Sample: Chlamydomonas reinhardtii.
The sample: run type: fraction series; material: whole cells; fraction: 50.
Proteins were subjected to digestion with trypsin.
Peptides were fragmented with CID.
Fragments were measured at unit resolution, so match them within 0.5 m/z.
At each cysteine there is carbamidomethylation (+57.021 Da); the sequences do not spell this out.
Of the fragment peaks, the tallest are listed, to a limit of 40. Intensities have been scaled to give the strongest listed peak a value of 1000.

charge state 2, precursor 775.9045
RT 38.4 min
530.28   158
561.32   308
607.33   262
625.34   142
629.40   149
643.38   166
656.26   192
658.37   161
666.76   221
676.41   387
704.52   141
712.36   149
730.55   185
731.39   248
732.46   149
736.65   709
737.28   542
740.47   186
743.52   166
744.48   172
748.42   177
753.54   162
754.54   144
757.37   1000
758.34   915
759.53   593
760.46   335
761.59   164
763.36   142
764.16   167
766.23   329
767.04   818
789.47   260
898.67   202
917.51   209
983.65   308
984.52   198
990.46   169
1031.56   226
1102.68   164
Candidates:
  AFTEANKIDLICR: 0.99
Chemical formula: C67H111N19O21S
Monoisotopic mass: 1549.7923 Da
Share of listed intensity explained: 25%
Protein: Serine/threonine-protein phosphatase (CHLRE_12g494900v5, A8JDN1)
Protein's organism: Chlamydomonas reinhardtii
Measured neutral mass: 1549.794 Da
Order not fixed by the main ion series: F2-E4, L10-R13
Ions assigned:
ion	m/z
y_4	561.32
y_5	676.41
y_6	789.47
y_7	917.51
y_8	1031.56
y_9	1102.68
y_12^2	740.47
b_9	990.46
y_5-18	658.37
prec-18^2	767.04